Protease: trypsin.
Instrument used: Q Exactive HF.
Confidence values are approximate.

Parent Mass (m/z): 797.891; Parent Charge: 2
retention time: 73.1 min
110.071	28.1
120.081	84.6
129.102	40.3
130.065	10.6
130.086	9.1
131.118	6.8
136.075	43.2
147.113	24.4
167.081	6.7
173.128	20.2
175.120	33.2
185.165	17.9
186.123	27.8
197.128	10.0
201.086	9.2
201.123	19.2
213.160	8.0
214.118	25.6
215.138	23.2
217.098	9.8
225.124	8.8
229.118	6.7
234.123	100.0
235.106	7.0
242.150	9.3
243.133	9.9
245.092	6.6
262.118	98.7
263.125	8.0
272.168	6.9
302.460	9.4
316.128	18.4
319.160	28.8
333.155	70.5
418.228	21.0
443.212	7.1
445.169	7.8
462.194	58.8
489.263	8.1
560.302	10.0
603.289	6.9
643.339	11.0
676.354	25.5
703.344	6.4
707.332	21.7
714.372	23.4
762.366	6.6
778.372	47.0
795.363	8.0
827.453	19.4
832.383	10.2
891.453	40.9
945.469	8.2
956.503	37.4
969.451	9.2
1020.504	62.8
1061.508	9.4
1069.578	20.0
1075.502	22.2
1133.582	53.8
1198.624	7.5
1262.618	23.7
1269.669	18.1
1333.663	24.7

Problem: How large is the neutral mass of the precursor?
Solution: In daltons, 1593.767, from (m/z − 1.00728) × 2.

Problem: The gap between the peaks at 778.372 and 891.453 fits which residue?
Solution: A difference of 113.081 is observed; it matches leucine or isoleucine (L/I), residue mass 113.084.

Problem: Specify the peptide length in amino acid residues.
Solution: 15 amino acid residues.

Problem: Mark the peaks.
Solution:
* 147.11 = y1
* 319.16 = y3
* 418.23 = y4
* 489.26 = y5
* 560.30 = y6
* 707.33 = y7
* 778.37 = y8
* 891.45 = y9
* 1020.50 = y10
* 1133.58 = y11
* 1262.62 = y12
* 262.12 = b2
* 333.16 = b3
* 462.19 = b4
* 1333.66 = b13
* 129.10 = y1-H2O
* 130.09 = y1-NH3
* 643.34 = y7-CH4SO
* 714.37 = y8-CH4SO
* 827.45 = y9-CH4SO
* 956.50 = y10-CH4SO
* 1069.58 = y11-CH4SO
* 1198.62 = y12-CH4SO
* 1269.67 = y13-CH4SO
* 245.09 = b2-NH3
* 316.13 = b3-NH3
* 445.17 = b4-NH3
* 234.12 = a2
* 201.09 = internal AE
* 215.14 = internal EI-CO
* 225.12 = internal EI-H2O
* 242.15 = internal AAV
* 243.13 = internal EI
* 443.21 = internal AEIE
* 120.08 = imm(F)

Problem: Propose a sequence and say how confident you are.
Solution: NFAEIEIAM(ox)AAVGDK
Match confidence: very strong
Could also be: n/a

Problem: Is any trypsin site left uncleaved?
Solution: No.

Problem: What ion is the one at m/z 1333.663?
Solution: Identity of m/z 1333.663: b13 - the first 13 residues (NFAEIEIAMAAVG), charge 1+.